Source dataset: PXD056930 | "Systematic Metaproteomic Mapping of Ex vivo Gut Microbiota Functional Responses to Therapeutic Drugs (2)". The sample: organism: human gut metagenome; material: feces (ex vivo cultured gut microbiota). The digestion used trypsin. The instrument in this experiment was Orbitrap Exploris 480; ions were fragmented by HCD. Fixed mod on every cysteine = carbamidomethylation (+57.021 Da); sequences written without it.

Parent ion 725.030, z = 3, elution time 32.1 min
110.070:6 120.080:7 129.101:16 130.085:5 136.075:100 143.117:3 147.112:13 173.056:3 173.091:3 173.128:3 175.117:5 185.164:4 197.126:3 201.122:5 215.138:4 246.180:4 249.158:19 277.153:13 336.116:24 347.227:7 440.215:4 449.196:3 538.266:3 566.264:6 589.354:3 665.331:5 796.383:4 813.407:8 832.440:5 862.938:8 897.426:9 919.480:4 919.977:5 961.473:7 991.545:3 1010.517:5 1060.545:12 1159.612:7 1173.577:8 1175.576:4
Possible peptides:
1. DGYIVTNNHVIEGADEISVK: 90%
Monoisotopic mass: 2172.0699 Da
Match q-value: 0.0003
Order not shown by the fragments: D1-G2, T6-H9, I11-S18
Ions assigned:
110.070 imm H
129.101 y1-H2O
130.085 y1-NH3
136.075 imm Y
147.112 y1
173.056 b2
173.128 int. VT-CO
201.122 int. VT
215.138 y4-NH3 2+
246.180 y2
336.116 b3
449.196 b4
813.407 y15 2+
862.938 y16 2+
919.480 y17 2+
919.977 y17 2+ isotope
1060.545 y10
1159.612 y11
Further peaks fit a co-eluting peptide: IYYITADSYAAAK (2+, m/z 725.37): b2 277.153, b3 440.215, y8 796.383, y9 897.426, y11 1173.577